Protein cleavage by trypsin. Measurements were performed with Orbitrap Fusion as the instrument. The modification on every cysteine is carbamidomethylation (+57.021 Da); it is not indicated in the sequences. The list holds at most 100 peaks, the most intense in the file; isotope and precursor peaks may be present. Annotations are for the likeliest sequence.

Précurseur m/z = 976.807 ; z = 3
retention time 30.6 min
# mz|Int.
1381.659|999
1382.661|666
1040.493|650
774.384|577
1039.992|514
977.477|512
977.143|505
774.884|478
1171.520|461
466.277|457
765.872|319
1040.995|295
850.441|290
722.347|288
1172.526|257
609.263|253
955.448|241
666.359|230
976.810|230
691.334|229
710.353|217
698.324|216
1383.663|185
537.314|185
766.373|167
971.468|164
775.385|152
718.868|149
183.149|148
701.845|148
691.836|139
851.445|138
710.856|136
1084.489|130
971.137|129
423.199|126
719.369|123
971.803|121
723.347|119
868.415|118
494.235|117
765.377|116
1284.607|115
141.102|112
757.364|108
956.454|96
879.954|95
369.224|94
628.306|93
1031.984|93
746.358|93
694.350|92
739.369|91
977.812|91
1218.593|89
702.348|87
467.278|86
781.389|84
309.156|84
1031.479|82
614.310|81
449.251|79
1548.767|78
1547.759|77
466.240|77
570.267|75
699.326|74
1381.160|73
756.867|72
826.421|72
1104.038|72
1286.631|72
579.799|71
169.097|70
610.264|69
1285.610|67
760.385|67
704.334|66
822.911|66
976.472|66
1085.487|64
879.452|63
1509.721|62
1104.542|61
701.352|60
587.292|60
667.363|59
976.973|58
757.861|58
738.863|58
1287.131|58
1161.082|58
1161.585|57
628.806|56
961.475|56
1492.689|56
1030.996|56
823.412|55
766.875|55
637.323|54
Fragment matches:
1381.659  y13
1382.661  y13 iso1
1040.493  y19(2+) iso1
774.384  b14(2+)
1039.992  y19(2+)
977.477  prec(3+) iso2
977.143  prec(3+) iso1
774.884  b14(2+) iso1
1171.520  y11
466.277  y4
765.872  b14-17(2+)
1040.995  y19(2+) iso2
850.441  b8
722.347  b7
1172.526  y11 iso1
609.263  b6
955.448  y9
666.359  y6
976.810  prec(3+)
691.334  y13(2+)
710.353  b13(2+)
698.324  int. PPNNFQ
1383.663  y13 iso2
537.314  y5
766.373  b14-17(2+) iso1
971.468  prec-17(3+) iso1
775.385  b14(2+) iso2
701.845  b13-17(2+)
691.836  y13(2+) iso1
851.445  b8 iso1
710.856  b13(2+) iso1
1084.489  y10
971.137  prec-17(3+)
423.199  int. PTSH
971.803  prec-17(3+) iso2
723.347  b7 iso1
868.415  y8
494.235  b5
765.377  b14-18(2+)
1284.607  y12
141.102  a2
956.454  y9 iso1
879.954  b16(2+) iso1
369.224  y3
628.306  b12-17(2+)
1031.984  y19-17(2+) iso1
746.358  y14-18(2+)
694.350  a7
977.812  prec(3+) iso3
702.348  b13-17(2+) iso1
467.278  y4 iso1
781.389  y7
309.156  int. PPN
1031.479  y19-17(2+)
449.251  y4-17
1548.767  b14 iso1
1547.759  b14
466.240  a5
570.267  int. PPNNF
699.326  int. PPNNFQ iso1
1104.038  y20(2+)
1286.631  y23(2+)
579.799  b11(2+)
169.097  b2
610.264  b6 iso1
1285.610  y12 iso1
704.334  b7-18
822.911  b15(2+)
1085.487  y10 iso1
879.452  b16(2+)
1509.721  y14
1104.542  y20(2+) iso1
701.352  b13-18(2+)
667.363  y6 iso1
1287.131  y23(2+) iso1
628.806  b12-17(2+) iso1
1492.689  y14-17
1030.996  b19(2+)
823.412  b15(2+) iso1
766.875  b14-17(2+) iso2
Peptide call: APTSHDLKPPNNFQPISESSDEAPPPR, probability 99%
PTMs: none
Intensity explained: 90%
Bonds covered: 19 of 26
Observed mass: 2927.399 Da